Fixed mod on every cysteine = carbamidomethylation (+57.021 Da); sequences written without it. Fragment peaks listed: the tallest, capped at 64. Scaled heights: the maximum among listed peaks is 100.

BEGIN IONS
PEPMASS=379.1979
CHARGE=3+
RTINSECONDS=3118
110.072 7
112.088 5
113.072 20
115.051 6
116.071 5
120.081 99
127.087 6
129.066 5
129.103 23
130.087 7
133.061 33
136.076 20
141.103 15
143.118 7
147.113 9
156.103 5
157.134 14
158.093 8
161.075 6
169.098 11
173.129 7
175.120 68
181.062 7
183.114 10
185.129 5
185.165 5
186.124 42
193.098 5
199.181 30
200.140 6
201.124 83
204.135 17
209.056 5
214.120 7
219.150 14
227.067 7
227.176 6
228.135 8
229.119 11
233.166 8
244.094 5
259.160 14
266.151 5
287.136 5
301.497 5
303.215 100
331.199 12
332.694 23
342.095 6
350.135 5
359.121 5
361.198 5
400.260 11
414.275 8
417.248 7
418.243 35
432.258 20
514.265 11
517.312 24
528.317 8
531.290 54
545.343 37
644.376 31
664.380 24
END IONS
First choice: DQDLFVDKR
ID confidence: 99%
Competing matches: nothing close
Mods: none | Theoretical neutral mass: 1134.5669 Da | Error: +4.3 ppm | Intensity explained: 38% | Cleavages seen: 7 of 8 | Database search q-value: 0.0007 | Cleavage: one end was not made by the enzyme | Residues whose order the peaks leave open: D1-Q2
Annotated peaks:
immonium R-NH3	112.088
immonium F	120.081
y1-NH3	158.093
y1	175.120
b2-NH3	227.067
b2	244.094
y4 2+	259.160
y2	303.215
y5 2+	332.694
b3-NH3	342.095
b3	359.121
y3	418.243
y4	517.312
y5	664.380

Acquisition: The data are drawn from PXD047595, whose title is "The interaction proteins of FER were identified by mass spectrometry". Sample origin: Arabidopsis thaliana. Digestion of the proteins employed trypsin. Recorded with HCD fragmentation (instrument: Q Exactive Plus).